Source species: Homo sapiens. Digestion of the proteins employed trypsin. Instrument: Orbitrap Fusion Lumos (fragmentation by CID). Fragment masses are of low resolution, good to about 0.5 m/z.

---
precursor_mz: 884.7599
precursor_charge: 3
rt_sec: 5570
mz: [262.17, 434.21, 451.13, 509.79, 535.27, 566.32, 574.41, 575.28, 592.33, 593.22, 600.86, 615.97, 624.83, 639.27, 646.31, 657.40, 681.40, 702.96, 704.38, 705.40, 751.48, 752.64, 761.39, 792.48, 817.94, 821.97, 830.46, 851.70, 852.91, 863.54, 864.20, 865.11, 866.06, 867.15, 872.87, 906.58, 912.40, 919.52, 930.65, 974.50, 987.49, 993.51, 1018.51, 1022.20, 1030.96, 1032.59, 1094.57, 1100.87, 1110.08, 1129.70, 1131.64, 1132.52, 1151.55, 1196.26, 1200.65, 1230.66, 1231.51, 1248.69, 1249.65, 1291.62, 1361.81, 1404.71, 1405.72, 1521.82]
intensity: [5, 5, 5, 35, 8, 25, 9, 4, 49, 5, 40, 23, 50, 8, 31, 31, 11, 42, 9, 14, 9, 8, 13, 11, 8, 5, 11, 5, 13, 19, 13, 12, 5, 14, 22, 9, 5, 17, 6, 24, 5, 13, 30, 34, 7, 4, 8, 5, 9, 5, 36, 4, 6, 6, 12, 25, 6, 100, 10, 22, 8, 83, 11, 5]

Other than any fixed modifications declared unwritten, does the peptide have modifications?
Yes, this peptide has a TMT 6/10/11-plex tag on the N-terminus and carbamidomethylation on C9.

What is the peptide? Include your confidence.
[TMT6plex]-ESEESQVIC[Carbamidomethyl]LPGTSNSIGTGDSR (confidence 99%)

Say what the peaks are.
y2 262.17; y4 434.21; y5 535.27; y6 592.33; y7 705.40; y8 792.48; y9 906.58; y10 993.51; y11 1094.57; y12 1151.55; y13 1248.69; y13^2+ 624.83; y14 1361.81; y14^2+ 681.40; y15 1521.82; y15^2+ 761.39; y16^2+ 817.94; b4 704.38; b6 919.52; b7 1018.51; b7^2+ 509.79; b8 1131.64; b8^2+ 566.32; b9 1291.62; b9^2+ 646.31; b10 1404.71; b10^2+ 702.96; b11^2+ 751.48; b13^2+ 830.46; b16^2+ 974.50; b19^2+ 1110.08; b21^2+ 1196.26; y13-18^2+ 615.97; b17-18^2+ 1022.20; b20-18^2+ 1129.70; b22-18^2+ or y13-18 1230.66; y6 13C 593.22; b8 13C 1132.52; y13 13C 1249.65; b10 13C 1405.72

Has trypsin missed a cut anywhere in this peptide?
None were missed.